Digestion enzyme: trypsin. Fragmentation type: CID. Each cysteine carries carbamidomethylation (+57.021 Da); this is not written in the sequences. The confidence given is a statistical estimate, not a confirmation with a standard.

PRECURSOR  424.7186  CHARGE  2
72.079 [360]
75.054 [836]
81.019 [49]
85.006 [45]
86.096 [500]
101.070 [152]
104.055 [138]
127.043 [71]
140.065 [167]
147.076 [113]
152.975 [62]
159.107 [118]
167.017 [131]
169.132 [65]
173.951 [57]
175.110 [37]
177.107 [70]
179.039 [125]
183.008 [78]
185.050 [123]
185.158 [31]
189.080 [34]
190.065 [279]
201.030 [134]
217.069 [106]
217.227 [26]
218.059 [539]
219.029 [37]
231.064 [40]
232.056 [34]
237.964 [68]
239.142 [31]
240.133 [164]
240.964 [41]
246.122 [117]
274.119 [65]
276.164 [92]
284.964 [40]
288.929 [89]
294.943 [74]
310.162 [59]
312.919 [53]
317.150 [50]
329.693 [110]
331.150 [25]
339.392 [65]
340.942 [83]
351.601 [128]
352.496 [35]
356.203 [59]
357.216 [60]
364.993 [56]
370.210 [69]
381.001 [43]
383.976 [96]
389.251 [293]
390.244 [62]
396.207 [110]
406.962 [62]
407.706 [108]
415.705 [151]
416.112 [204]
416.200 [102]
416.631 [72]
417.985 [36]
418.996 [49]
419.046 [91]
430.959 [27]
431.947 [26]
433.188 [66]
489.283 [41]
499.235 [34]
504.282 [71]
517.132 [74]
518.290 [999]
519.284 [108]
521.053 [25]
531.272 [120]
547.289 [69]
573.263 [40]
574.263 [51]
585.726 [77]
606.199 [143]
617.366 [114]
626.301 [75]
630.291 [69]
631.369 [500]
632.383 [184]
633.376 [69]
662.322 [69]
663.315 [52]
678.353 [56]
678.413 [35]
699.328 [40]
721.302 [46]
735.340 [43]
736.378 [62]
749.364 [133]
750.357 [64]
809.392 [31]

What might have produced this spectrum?
GCLEITR (prob. 98%)

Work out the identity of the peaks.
[(276.164, "y2"), (389.251, "y3"), (518.290, "y4"), (631.369, "y5"), (396.207, "y6^2"), (218.059, "b2"), (331.150, "b3"), (573.263, "b5"), (190.065, "a2"), (415.705, "prec-H2O^2"), (416.200, "prec-NH3^2"), (86.096, "imm L/I")]